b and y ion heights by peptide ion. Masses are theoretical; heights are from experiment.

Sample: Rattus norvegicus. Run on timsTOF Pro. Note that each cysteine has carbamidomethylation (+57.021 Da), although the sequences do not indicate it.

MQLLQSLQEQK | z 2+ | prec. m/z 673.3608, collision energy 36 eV
260.11	41	b2
373.19	100	b3
486.27	27	b4
532.27	49	y4
645.36	27	y5
732.39	67	y6
860.45	65	y7
973.53	57	y8
1086.62	5	y9
1214.67	25	y10

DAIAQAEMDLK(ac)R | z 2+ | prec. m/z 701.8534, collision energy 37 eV
187.07	36	b2
300.16	41	b3
345.22	22	y2
371.19	38	b4
458.31	44	y3
499.25	53	b5
570.29	35	b6
573.34	68	y4
699.33	48	b7
704.38	64	y5
830.37	7	b8
833.42	100	y6
904.46	88	y7
945.40	40	b9
1032.51	87	y8
1058.48	32	b10
1103.55	85	y9
1216.64	42	y10

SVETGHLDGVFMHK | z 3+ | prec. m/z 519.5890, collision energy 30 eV
284.17	71	y2
316.15	46	b3
562.28	44	y4
570.78	64	y10(2+)
571.78	57	b11(2+)
621.31	53	y11(2+)
685.83	100	y12(2+)
718.37	17	y6
735.36	52	y13(2+)
833.40	41	y7
946.48	21	y8
1083.54	15	y9
1140.56	44	y10

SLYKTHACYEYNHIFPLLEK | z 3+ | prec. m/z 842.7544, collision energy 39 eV
276.16	100	y2
498.80	61	y8(2+)
502.32	41	y4
555.82	44	y9(2+)
599.38	60	y5
746.44	46	y6
765.84	31	b12(2+)
783.40	48	y12(2+)
834.37	32	b13(2+)
859.53	48	y7
863.42	8	y13(2+)
890.91	61	b14(2+)
964.44	7	b15(2+)
996.59	36	y8
1069.51	39	b17(2+)
1110.63	42	y9
1126.05	29	b18(2+)
1190.58	38	b19(2+)
1530.67	39	b12

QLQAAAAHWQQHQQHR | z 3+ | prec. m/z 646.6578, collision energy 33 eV
353.18	40	y5(2+)
440.24	30	y3
441.25	46	b4
481.24	44	y7(2+)
568.30	25	y4
642.81	74	y9(2+)
678.33	100	y10(2+)
705.35	40	y5
713.85	51	y11(2+)
749.36	38	y12(2+)
784.88	53	y13(2+)
833.41	8	y6
848.91	58	y14(2+)
905.45	38	y15(2+)
961.47	42	y7
1284.61	25	y9

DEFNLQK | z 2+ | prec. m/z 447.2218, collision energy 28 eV
245.08	67	b2
388.26	48	y3
502.30	62	y4
506.19	62	b4
619.27	100	b5
649.37	87	y5
747.33	25	b6
778.41	54	y6